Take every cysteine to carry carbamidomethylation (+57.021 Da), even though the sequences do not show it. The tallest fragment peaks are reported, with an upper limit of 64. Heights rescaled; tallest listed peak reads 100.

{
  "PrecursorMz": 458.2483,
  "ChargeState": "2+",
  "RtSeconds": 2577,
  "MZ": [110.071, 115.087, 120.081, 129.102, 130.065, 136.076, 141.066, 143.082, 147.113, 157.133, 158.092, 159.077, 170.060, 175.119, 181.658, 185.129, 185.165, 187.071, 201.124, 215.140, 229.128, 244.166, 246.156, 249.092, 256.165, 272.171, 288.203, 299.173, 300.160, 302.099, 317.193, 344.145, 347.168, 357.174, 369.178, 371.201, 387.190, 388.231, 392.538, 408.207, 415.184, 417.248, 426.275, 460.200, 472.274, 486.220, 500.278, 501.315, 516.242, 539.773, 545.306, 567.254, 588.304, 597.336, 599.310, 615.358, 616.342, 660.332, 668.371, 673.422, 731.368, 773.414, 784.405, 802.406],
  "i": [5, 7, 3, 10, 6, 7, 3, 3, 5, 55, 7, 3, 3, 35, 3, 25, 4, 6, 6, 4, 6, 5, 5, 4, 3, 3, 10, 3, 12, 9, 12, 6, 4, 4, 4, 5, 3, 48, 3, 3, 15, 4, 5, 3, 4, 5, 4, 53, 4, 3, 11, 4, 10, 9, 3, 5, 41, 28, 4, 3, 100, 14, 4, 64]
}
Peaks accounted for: [(115.087, "int. AA-CO"), (143.082, "int. AA"), (157.133, "a2"), (158.092, "y1-NH3"), (159.077, "int. AD-CO"), (175.119, "y1"), (185.129, "b2"), (187.071, "int. AD"), (229.128, "y2-NH3"), (246.156, "y2"), (256.165, "int. IAA"), (300.160, "b3"), (302.099, "int. ADD"), (317.193, "y3"), (344.145, "int. DDI"), (371.201, "y4-NH3"), (387.190, "a4"), (388.231, "y4"), (415.184, "b4"), (501.315, "y5"), (599.310, "b6"), (616.342, "y6"), (731.368, "y7"), (802.406, "y8")]
Interpretation: LADDIAAAR (99%)
Monoisotopic mass: 914.4821 Da
Backbone bonds with an ion: 8 of 8
Source protein: Probable nitronate monooxygenase (Rv2781c, I6X5C5)
Species: Mycobacterium tuberculosis
Neutral mass: 914.482 Da

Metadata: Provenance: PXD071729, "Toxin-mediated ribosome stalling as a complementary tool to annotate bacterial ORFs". The sample analysed here came from Mycobacterium tuberculosis H37Rv. Cleaved with trypsin. Mass spectrometer used: Orbitrap Eclipse.